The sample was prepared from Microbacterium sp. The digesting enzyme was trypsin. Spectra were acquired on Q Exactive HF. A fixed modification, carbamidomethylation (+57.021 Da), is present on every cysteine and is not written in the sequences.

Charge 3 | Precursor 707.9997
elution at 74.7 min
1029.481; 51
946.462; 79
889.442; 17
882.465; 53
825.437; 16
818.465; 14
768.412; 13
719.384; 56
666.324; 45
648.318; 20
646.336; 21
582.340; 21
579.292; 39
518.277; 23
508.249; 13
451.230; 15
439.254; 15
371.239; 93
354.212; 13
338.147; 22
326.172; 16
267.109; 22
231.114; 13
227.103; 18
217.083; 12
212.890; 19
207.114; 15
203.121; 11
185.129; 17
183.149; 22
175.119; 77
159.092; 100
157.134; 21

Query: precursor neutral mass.
2120.977 Da [(m/z − 1.00728) × 3].

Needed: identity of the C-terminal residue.
R = arginine.

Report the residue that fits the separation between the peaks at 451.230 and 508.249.
Peak-to-peak difference 57.019; matches glycine (G), residue mass 57.021.

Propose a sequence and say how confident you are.
HEALGASFTDFGGWQM[+15.9949]PVR, 0.99

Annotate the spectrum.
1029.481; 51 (b10)
946.462; 79 (y8)
889.442; 17 (y7)
882.465; 53 (y8-CH4SO)
825.437; 16 (y7-CH4SO)
818.465; 14 (?)
768.412; 13 (?)
719.384; 56 (?)
666.324; 45 (b7)
648.318; 20 (b7-H2O)
646.336; 21 (y5)
582.340; 21 (y5-CH4SO)
579.292; 39 (b6)
518.277; 23 (y4)
508.249; 13 (b5)
451.230; 15 (b4)
439.254; 15 (?)
371.239; 93 (y3)
354.212; 13 (y3-NH3)
338.147; 22 (b3)
326.172; 16 (?)
267.109; 22 (b2)
231.114; 13 (?)
227.103; 18 (?)
217.083; 12 (internal TD)
212.890; 19 (?)
207.114; 15 (?)
203.121; 11 (?)
185.129; 17 (internal AL)
183.149; 22 (?)
175.119; 77 (y1)
159.092; 100 (imm. W)
157.134; 21 (internal AL-CO)

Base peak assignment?
The identity of the m/z 159.092 peak is imm. W: the immonium ion of tryptophan.

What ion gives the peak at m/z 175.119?
m/z 175.119 = y1; the last residue (R), charge 1+.

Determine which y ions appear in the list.
y1, y3, y4, y5, y7 and y8.